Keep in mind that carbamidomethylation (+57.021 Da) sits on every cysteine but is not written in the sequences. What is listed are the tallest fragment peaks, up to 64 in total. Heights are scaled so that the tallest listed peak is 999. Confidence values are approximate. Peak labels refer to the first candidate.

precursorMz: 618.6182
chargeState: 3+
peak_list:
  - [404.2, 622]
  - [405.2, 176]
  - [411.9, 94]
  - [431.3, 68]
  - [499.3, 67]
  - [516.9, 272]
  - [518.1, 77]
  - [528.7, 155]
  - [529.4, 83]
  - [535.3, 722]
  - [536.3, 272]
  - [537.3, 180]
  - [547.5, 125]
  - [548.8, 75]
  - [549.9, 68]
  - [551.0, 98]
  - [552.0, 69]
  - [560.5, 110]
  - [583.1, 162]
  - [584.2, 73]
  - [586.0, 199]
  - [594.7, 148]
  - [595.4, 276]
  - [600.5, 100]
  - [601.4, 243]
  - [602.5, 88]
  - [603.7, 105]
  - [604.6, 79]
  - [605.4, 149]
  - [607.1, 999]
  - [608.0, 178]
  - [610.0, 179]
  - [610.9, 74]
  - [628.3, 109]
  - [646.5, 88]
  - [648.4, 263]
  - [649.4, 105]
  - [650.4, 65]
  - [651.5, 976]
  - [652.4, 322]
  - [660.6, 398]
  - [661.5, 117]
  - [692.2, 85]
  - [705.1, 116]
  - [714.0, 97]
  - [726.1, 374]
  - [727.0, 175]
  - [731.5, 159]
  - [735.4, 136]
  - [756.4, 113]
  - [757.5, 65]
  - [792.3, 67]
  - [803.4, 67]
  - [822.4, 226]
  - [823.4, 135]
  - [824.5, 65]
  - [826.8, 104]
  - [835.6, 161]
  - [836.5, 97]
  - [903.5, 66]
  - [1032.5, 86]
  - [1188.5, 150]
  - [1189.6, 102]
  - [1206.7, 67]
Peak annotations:
404.2 y3+
405.2 y3+ iso1
411.9 y7++
499.3 b5+
516.9 b9++
535.3 y4+
536.3 y4+ iso1
560.5 b10++
603.7 b11++
628.3 b6+
648.4 y5+
649.4 y5+ iso1
651.5 b12-H2O++
660.6 b12++
714.0 y12++
726.1 b13++
735.4 y6+
756.4 b7+
757.5 b7+ iso1
822.4 y7+
823.4 y7+ iso1
835.6 y14++
903.5 b8+
1032.5 b9+
1188.5 b11-H2O+
1189.6 b11-H2O+ iso1
1206.7 b11+
Assignment: ALDQAEQFESSIMPCK
How sure: 99%
Elemental formula: C78H124N20O28S2
Share of listed intensity explained: 53%
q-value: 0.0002
Measured neutral mass: 1852.833 Da
Residues whose order the peaks leave open: A1-L2, D3-Q4, P14-K16

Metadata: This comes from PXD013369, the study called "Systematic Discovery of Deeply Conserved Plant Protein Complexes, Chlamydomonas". The sample is from Chlamydomonas reinhardtii. Conditions of this sample: run type: fraction series; strain: UTEX 2337 (cell wall-less); material: whole cells; extract: nuclear extract (CelLytic PN kit); method: size exclusion fractionation (BioSep-SEC-s4000), Orbitrap Fusion; fraction: 27. Proteolytic enzyme: trypsin. MS2 resolution: low (0.5 m/z tolerance).